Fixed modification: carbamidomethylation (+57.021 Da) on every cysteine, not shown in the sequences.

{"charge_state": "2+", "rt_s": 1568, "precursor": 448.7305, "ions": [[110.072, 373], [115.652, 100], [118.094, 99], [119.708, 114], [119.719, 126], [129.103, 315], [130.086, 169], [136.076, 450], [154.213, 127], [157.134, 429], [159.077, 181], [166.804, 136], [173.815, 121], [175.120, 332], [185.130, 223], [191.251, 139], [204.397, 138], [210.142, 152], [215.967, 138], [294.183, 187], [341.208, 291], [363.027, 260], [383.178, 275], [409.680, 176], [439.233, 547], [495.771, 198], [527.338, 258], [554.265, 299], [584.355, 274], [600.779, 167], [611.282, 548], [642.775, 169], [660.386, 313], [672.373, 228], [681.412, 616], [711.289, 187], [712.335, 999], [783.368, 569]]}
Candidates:
1. LATGDYTR, almost certain
Modified residues: none
Chemical formula: C38H61N11O14
Precursor error: +7.2 ppm
Bonds covered: 6 of 7
Protein match: Uridine 5'-monophosphate synthase (UMPS, P11172)
Protein positions: 377-384
Species: Homo sapiens
Neutral mass: 895.446 Da
Stretches of unproven order: Y6-T7
Peaks accounted for:
y6 712.335
y7 783.368
y5 611.282
y3 439.233
Imm-Y 136.076
a2 157.134
y1 175.120
y4 554.265
y7-H2O 2+ 383.178
b2 185.130
internal TG 159.077

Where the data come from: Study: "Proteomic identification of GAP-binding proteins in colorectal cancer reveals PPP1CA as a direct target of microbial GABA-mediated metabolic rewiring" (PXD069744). Sample source (organism): Homo sapiens. Sample conditions: strain: RKO; material: cell lysate; health: colorectal cancer; treatment: glyceraldehyde 3-phosphate. Peptides were produced with trypsin as the protease. Peptides were fragmented with HCD and the spectra were recorded on Orbitrap Fusion Lumos.